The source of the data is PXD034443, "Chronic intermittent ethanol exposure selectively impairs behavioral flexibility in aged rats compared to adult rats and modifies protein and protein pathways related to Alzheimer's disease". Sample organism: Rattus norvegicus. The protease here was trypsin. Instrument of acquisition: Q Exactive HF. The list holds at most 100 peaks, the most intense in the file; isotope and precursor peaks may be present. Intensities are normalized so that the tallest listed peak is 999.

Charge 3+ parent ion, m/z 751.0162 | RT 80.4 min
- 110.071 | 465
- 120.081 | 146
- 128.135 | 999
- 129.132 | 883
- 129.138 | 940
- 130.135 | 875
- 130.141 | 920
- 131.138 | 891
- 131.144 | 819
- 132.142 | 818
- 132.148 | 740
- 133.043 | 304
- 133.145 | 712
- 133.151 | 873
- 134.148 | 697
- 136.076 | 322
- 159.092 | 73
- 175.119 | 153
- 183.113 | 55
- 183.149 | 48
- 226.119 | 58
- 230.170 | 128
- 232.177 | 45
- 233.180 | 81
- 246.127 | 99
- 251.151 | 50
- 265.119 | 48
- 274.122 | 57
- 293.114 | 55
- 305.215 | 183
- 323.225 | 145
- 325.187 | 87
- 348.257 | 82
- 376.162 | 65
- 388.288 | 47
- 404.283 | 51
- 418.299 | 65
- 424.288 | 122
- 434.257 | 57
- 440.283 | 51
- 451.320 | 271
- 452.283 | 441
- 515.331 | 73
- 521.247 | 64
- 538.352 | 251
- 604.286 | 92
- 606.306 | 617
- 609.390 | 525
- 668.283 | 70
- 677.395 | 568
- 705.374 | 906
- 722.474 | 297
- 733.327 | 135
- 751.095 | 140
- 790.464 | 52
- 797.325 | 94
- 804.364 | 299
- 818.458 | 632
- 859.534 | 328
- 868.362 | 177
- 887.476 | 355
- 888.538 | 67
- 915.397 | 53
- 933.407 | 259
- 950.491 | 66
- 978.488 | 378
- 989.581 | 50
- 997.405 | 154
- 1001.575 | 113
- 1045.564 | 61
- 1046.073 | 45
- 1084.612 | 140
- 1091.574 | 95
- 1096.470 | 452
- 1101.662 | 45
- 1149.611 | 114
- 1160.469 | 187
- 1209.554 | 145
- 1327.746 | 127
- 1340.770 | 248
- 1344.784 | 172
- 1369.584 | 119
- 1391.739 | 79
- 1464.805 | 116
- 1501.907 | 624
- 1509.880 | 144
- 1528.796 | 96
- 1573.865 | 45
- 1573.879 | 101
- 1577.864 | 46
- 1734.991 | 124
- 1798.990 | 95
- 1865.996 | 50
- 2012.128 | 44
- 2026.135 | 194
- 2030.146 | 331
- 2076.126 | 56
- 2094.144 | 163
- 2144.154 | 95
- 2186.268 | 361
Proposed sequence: [+304.2071]-EGDVIC[+57.0215]IYEAEM[+15.9949]QW[+31.9898]R
Confidence: 0.90
Modifications: a TMTpro tag on the N-terminus, carbamidomethylation on C6, oxidation on M12 and dioxidation on W14
Precursor mass error: +0.4 ppm
Matched intensity: 64%
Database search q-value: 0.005
From protein: NADH dehydrogenase [ubiquinone] 1 beta subcomplex subunit 10 (Ndufb10, A6HCX0)
What each peak is:
m/z 128.135: reporter
m/z 129.132: reporter
m/z 129.138: reporter
m/z 130.135: reporter
m/z 130.141: reporter
m/z 131.138: reporter
m/z 131.144: reporter
m/z 132.142: reporter
m/z 132.148: reporter
m/z 133.043: imm(C(cam))
m/z 133.145: reporter
m/z 133.151: reporter
m/z 134.148: reporter
m/z 136.076: imm(Y)
m/z 159.092: imm(W)
m/z 175.119: y1
m/z 305.215: intact tag
m/z 376.162: y2-17
m/z 434.257: b1
m/z 521.247: y3
m/z 604.286: y4-64
m/z 606.306: b3
m/z 668.283: y4
m/z 705.374: b4
m/z 733.327: y5-64
m/z 790.464: a5
m/z 797.325: y5
m/z 804.364: y6-64
m/z 818.458: b5
m/z 868.362: y6
m/z 933.407: y7-64
m/z 950.491: a6
m/z 978.488: b6
m/z 997.405: y7
m/z 1091.574: b7
m/z 1096.470: y8-64
m/z 1160.469: y8
m/z 1209.554: y9-64
m/z 1369.584: y10-64